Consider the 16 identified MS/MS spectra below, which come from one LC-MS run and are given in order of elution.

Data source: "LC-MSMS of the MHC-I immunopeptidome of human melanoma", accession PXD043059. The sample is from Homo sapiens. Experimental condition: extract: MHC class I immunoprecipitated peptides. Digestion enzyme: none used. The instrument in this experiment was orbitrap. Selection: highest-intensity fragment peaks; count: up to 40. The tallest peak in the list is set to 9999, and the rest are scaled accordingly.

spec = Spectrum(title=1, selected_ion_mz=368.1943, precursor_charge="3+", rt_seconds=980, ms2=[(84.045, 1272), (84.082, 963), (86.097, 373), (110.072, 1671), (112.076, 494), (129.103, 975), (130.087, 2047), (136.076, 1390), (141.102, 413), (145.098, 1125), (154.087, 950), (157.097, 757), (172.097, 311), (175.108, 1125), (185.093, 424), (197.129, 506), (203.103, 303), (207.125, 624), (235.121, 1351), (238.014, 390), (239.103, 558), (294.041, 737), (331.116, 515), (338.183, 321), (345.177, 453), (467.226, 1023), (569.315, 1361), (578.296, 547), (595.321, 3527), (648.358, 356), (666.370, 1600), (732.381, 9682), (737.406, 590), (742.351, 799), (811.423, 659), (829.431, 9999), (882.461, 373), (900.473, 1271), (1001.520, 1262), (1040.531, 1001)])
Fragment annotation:
y2	338.18
y3	467.23
y4	595.32
y5	732.38
y6	829.43
y7	900.47
y8	1001.52
b2	203.10
y4-NH3	578.30
y6-H2O	811.42
y7-H2O	882.46
b2-H2O	185.09
a2	175.11
internal PH-CO	207.13
internal PH	235.12
internal PHKER	648.36
Imm-E-H2O	84.05
Imm-K-NH3	84.08
Imm-H	110.07
Imm-Y	136.08
Sequence: TTAPHKERY [99%]
Monoisotopic mass: 1101.5567 Da; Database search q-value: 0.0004

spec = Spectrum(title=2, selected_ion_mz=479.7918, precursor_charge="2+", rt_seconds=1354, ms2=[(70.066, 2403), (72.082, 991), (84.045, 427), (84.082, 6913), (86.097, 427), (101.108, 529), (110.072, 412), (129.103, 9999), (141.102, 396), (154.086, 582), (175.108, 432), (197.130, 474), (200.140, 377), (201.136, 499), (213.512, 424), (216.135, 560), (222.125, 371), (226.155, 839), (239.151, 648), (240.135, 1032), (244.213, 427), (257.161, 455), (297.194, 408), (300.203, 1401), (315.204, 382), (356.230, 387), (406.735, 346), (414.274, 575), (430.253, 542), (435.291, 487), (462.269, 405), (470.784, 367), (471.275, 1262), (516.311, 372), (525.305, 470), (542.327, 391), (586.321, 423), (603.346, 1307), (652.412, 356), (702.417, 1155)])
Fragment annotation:
y2	175.11
y5	516.31
y6	603.35
y7	702.42
b2	257.16
b3	356.23
y6-NH3	586.32
y8-H2O(2+)	406.74
b2-H2O	239.15
b2-NH3	240.14
b6-H2O	652.41
a1	101.11
p-H2O(2+)	470.78
p-NH3(2+)	471.28
internal VSK-H2O	297.19
internal VSK	315.20
internal VSKV	414.27
Imm-V	72.08
Imm-Q-NH3	84.05
Imm-K-NH3	84.08
Sequence: KQVSKVNGV [90%]
Monoisotopic mass: 957.5607 Da; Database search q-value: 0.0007

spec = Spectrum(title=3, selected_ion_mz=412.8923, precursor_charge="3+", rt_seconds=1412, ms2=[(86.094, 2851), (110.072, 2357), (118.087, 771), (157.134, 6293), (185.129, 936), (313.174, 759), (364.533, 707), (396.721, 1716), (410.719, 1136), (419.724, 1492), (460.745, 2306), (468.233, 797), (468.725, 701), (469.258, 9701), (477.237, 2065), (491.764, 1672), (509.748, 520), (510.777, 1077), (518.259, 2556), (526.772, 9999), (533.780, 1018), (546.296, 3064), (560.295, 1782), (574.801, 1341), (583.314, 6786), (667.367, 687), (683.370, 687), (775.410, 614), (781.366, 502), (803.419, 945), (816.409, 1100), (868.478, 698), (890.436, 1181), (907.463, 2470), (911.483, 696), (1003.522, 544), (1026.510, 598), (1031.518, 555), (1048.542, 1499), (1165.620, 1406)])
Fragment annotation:
y1	118.09
y6	667.37
y8(2+)	469.26
y8(3+)	313.17
y9(2+)	526.77
y10	1165.62
y10(2+)	583.31
b2	185.13
b8	868.48
b9(2+)	491.76
b10(2+)	560.30
y8-NH3(2+)	460.75
y9-NH3(2+)	518.26
y10-NH3(2+)	574.80
a2	157.13
Imm-H	110.07
Sequence: ALDNRAARNHV [99%]
Monoisotopic mass: 1235.6483 Da; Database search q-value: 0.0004

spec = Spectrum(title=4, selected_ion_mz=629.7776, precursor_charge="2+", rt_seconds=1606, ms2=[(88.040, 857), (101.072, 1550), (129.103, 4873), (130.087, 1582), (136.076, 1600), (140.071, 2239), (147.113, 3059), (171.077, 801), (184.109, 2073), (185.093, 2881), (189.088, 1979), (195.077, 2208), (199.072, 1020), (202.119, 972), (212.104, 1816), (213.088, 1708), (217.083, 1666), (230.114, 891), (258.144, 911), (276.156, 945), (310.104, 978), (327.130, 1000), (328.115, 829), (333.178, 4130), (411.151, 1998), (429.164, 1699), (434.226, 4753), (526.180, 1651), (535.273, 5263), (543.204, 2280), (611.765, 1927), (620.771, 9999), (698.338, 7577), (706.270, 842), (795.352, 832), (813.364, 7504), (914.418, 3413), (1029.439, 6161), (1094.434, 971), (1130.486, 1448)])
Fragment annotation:
y1	147.11
y2	276.16
y3	333.18
y4	434.23
y5	535.27
y6	698.34
y7	813.36
y8	914.42
y9	1029.44
y10	1130.49
b2	230.11
y1-H2O	129.10
y1-NH3	130.09
y2-H2O	258.14
y7-H2O	795.35
b2-H2O	212.10
b2-NH3	213.09
b3-H2O	327.13
b3-NH3	328.12
b4-NH3	429.16
b5-H2O	543.20
b6-H2O	706.27
b10-H2O	1094.43
a1	101.07
a2	202.12
p-H2O(2+)	620.77
internal TD-CO	189.09
internal TD-H2O	199.07
internal TD	217.08
Imm-D	88.04
Imm-Y	136.08
Sequence: QTDTDYTTGEK [99%]
Monoisotopic mass: 1257.5361 Da; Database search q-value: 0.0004

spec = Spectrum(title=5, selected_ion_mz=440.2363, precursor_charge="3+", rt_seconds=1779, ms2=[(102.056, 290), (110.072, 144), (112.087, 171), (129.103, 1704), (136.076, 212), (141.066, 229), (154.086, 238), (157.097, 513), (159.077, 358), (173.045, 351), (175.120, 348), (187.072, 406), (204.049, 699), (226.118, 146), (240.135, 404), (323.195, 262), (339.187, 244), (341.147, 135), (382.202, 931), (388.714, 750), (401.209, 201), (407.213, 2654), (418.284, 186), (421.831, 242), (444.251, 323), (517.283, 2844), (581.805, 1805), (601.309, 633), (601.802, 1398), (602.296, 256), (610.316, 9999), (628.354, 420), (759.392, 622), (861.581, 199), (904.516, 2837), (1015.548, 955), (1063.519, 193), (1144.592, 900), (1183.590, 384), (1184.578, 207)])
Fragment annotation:
y1	175.12
y5(2+)	323.20
y6(2+)	388.71
y7	904.52
y8(2+)	517.28
y9(2+)	581.81
y10(2+)	610.32
y10(3+)	407.21
b2	157.10
y5-NH3	628.35
y6-NH3	759.39
y7-NH3(2+)	444.25
y8-H2O	1015.55
y10-H2O(2+)	601.31
y10-NH3(2+)	601.80
a2	129.10
internal GE-CO	159.08
internal GE	187.07
Imm-E	102.06
Imm-R-NH3	112.09
Sequence: VGEEKMSLRNR [99%]
Monoisotopic mass: 1317.6823 Da; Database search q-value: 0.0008

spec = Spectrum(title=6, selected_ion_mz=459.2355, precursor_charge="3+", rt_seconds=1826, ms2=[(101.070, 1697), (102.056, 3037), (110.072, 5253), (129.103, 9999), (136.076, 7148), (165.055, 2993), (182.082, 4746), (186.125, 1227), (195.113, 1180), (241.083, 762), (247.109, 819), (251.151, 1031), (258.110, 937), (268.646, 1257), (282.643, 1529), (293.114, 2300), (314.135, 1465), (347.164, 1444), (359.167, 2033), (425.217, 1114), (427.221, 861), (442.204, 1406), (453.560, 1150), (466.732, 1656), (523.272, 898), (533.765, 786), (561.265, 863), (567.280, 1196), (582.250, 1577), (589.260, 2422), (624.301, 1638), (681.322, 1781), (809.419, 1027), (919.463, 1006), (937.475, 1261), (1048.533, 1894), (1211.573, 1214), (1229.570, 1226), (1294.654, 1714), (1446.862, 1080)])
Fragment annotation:
y1	182.08
y4	567.28
y7(2+)	466.73
y8(2+)	523.27
y10(2+)	624.30
b7	809.42
y2-H2O	293.11
b3-NH3	314.14
b4-NH3	427.22
b5-NH3(2+)	282.64
b6-NH3(2+)	347.16
p-NH3(3+)	453.56
internal LH	251.15
internal QE	258.11
Imm-Q	101.07
Imm-E	102.06
Imm-H	110.07
Imm-Y	136.08
Sequence: KSDLHEVKQEY [99%]
Monoisotopic mass: 1374.6779 Da; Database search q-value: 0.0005

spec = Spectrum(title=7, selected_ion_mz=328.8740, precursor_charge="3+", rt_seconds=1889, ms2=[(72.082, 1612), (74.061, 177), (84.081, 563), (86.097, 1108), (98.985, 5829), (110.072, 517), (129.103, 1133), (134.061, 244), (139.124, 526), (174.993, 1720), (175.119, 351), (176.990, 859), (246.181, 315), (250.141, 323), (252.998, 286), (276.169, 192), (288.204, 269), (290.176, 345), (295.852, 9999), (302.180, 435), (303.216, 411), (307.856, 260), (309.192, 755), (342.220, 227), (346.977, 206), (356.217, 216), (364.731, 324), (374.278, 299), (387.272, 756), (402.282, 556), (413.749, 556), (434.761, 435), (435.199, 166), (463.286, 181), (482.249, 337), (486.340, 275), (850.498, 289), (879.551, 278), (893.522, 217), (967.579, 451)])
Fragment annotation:
y3	387.27
y4	486.34
b4(2+)	250.14
b6(2+)	356.22
b4-NH3	482.25
b7-NH3	850.50
Imm-V	72.08
Imm-L/I	86.10
Sequence: RRGEVLRV [90%]
Monoisotopic mass: 983.5988 Da; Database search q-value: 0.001

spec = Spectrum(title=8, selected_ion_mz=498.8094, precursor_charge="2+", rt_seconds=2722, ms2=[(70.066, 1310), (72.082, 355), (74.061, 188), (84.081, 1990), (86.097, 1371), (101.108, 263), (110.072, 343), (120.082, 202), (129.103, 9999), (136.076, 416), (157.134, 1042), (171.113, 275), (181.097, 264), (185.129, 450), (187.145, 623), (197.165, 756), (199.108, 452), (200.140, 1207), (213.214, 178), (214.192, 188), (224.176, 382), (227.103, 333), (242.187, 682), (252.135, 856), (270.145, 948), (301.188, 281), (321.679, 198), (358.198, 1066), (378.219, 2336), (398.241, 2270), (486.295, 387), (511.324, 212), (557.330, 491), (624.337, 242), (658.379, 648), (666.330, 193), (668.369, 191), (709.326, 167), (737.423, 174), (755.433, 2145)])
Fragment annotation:
y3	358.20
y4	486.30
y5	557.33
y6	658.38
y7	755.43
y7(2+)	378.22
b2	242.19
b5	511.32
y7-H2O	737.42
b2-H2O	224.18
a1	101.11
a2	214.19
internal PTA-H2O	252.14
internal PTA	270.15
internal TAK	301.19
internal PTAK	398.24
internal PTAKPE	624.34
Imm-P	70.07
Imm-T	74.06
Imm-K-NH3	84.08
Imm-L/I	86.10
Sequence: KIPTAKPEL [99%]
Monoisotopic mass: 995.6015 Da; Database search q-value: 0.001

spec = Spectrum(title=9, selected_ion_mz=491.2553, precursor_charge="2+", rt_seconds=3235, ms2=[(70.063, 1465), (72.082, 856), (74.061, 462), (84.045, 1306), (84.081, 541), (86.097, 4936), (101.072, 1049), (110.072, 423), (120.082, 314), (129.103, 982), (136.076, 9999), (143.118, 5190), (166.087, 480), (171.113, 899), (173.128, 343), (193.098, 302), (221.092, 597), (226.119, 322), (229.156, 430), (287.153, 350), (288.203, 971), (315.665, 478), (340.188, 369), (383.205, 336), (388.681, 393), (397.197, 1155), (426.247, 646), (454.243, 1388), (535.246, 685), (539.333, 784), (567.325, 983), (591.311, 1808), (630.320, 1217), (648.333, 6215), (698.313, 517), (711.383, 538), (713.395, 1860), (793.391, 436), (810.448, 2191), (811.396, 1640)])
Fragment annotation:
y2	288.20
y5	591.31
y6	648.33
y7	811.40
b2	171.11
y5-H2O(2+)	287.15
y6-H2O	630.32
y6-H2O(2+)	315.67
y7-H2O	793.39
y7-H2O(2+)	397.20
a2	143.12
internal YG-CO	193.10
internal YG	221.09
Imm-T	74.06
Imm-L/I	86.10
Imm-Y	136.08
Sequence: GLYGTSDRL [98%]
Monoisotopic mass: 980.4927 Da; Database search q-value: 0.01

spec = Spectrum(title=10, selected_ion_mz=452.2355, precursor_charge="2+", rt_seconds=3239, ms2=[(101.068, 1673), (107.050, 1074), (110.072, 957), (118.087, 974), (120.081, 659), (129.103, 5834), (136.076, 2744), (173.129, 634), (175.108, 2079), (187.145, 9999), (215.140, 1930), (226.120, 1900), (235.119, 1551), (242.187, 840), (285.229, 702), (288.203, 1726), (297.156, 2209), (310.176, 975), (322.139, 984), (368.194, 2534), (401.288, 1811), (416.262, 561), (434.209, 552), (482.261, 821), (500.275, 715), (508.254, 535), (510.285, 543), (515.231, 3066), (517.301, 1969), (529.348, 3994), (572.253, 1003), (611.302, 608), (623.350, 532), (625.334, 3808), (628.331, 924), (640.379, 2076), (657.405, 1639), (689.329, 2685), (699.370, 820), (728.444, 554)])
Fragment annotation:
y1	118.09
y2	175.11
y3	322.14
y7	689.33
b2	215.14
y7-CH4SO	625.33
a2	187.15
internal PQA	297.16
internal PQAA	368.19
internal PQAAM[+15.9949]	515.23
internal PQAAM[+15.9949]G	572.25
Sequence: TLPQAAM[+15.9949]GV [85%]
Monoisotopic mass: 902.4532 Da; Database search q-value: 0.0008

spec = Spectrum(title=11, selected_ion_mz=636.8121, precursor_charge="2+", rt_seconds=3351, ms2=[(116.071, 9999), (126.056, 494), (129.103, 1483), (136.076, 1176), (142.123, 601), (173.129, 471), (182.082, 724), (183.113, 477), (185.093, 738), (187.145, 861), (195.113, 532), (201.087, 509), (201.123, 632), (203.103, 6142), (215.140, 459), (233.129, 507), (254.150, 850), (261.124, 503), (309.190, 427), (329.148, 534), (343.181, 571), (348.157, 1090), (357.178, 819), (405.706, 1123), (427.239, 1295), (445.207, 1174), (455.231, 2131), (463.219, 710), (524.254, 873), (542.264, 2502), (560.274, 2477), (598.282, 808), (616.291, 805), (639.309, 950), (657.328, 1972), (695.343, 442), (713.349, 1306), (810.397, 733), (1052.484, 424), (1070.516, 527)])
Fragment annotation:
y1	116.07
y2	203.10
y4	463.22
y5	560.27
y6	657.33
b2	201.12
b6	616.29
b7	713.35
b8	810.40
b10	1070.52
y2-H2O	185.09
y3-H2O	348.16
y4-H2O	445.21
y5-H2O	542.26
y6-H2O	639.31
b2-H2O	183.11
b3-H2O	254.15
b6-H2O	598.28
b7-H2O	695.34
a2	173.13
internal PP	195.11
internal AE	201.09
internal PY-CO	233.13
internal PY	261.12
internal AEQ	329.15
internal PPPY	455.23
Imm-Y	136.08
Sequence: LSAEQSPPPYSP [99%]
Monoisotopic mass: 1271.6034 Da; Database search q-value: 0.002

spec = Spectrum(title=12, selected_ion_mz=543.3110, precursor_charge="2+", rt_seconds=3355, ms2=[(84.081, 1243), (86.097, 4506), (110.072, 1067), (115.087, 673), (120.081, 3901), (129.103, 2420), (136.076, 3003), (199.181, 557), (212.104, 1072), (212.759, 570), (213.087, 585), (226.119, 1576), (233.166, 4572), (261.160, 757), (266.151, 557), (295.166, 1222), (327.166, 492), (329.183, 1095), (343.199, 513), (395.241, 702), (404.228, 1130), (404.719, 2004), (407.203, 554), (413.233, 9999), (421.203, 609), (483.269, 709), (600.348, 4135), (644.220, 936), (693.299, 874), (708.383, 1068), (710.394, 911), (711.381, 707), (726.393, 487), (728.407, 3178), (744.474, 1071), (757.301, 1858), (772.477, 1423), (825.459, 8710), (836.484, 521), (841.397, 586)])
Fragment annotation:
y4	343.20
y6	600.35
y7	728.41
y8	825.46
y8(2+)	413.23
b2	261.16
y7-H2O	710.39
y7-NH3	711.38
y8-H2O(2+)	404.23
y8-NH3(2+)	404.72
b6-NH3	726.39
a2	233.17
internal PQ	226.12
internal PQT	327.17
internal PQTR	483.27
Imm-L/I	86.10
Imm-F	120.08
Sequence: FLPQTRPAGV [90%]
Monoisotopic mass: 1084.6029 Da; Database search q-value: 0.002

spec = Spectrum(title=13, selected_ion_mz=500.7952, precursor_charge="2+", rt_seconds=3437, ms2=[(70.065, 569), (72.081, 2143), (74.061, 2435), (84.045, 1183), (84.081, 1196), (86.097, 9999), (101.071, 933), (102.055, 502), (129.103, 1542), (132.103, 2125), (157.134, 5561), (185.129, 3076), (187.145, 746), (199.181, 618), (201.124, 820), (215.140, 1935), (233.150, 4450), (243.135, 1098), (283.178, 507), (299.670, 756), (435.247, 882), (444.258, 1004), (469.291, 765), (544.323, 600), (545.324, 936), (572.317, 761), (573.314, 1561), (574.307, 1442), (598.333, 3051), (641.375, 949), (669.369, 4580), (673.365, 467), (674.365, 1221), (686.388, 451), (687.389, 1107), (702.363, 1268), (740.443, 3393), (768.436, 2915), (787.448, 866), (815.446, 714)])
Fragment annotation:
y1	132.10
y2	233.15
b4	469.29
b5	598.33
b5(2+)	299.67
b6	669.37
b7	768.44
b8(2+)	435.25
y2-H2O	215.14
a6	641.38
a7	740.44
internal LA-CO	157.13
internal LA	185.13
internal VT	201.12
Imm-V	72.08
Imm-T	74.06
Imm-E-H2O	84.05
Imm-L/I	86.10
Imm-Q	101.07
Imm-E	102.06
Sequence: RLAQEAVTL [99%]
Monoisotopic mass: 999.5713 Da; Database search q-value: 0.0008

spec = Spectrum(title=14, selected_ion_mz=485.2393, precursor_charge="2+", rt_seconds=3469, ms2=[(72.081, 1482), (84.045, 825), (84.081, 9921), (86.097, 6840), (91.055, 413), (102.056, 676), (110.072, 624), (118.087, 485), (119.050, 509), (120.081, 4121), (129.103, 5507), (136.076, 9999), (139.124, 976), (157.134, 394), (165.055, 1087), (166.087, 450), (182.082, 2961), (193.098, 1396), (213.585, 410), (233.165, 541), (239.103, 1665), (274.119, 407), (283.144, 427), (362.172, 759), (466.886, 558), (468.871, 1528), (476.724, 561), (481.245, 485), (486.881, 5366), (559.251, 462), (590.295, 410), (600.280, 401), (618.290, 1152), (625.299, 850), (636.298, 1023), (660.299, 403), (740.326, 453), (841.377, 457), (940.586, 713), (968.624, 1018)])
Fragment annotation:
y1	182.08
y2	239.10
y6	740.33
y7	841.38
b5	618.29
b5-H2O	600.28
a5	590.30
p-NH3(2+)	476.72
Imm-K-NH3	84.08
Imm-L/I	86.10
Imm-Y	136.08
Sequence: KTSDWLGY [99%]
Monoisotopic mass: 968.4603 Da; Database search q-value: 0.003

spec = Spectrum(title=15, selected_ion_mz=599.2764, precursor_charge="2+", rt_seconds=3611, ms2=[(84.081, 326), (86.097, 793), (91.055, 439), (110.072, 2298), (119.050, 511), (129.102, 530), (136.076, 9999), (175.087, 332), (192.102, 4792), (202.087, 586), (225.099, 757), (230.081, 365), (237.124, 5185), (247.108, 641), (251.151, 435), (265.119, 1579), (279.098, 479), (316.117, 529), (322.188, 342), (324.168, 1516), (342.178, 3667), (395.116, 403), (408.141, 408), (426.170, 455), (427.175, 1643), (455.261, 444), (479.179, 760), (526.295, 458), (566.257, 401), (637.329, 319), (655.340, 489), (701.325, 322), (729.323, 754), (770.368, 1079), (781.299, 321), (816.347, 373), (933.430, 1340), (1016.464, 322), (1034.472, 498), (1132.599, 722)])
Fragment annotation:
y3	342.18
y4	455.26
y5	526.30
y6	655.34
y7	770.37
y8	933.43
y9	1034.47
b2	265.12
y3-H2O	324.17
y6-H2O	637.33
y9-H2O	1016.46
b2-H2O	247.11
a2	237.12
internal HS	225.10
internal IH	251.15
internal YD	279.10
internal AIH	322.19
internal YDE	408.14
internal YDEA	479.18
Imm-L/I	86.10
Imm-H	110.07
Imm-Y	136.08
Sequence: YTYDEAIHSV [99%]
Monoisotopic mass: 1196.5350 Da; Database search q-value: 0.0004

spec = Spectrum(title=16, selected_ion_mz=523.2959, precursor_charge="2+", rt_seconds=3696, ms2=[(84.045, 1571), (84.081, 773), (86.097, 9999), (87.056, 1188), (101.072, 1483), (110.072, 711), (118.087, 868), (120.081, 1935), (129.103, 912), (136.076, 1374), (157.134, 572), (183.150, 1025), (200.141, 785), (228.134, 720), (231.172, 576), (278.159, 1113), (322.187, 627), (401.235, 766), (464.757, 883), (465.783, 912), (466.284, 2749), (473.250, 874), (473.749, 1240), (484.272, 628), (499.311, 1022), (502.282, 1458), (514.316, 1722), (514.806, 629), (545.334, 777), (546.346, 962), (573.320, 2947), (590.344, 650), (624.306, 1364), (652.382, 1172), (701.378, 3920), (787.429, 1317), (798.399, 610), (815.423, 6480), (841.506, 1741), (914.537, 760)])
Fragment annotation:
y1	118.09
y2	231.17
b3	401.24
b4	502.28
b5	573.32
b6	701.38
b7	815.42
b8(2+)	464.76
b4-H2O	484.27
b5-H2O(2+)	278.16
b7-NH3	798.40
a7	787.43
internal NL-CO	200.14
internal NL	228.13
Imm-Q-NH3	84.05
Imm-L/I	86.10
Imm-N	87.06
Imm-Q	101.07
Sequence: RLMTAQNLV [99%]
Monoisotopic mass: 1044.5750 Da; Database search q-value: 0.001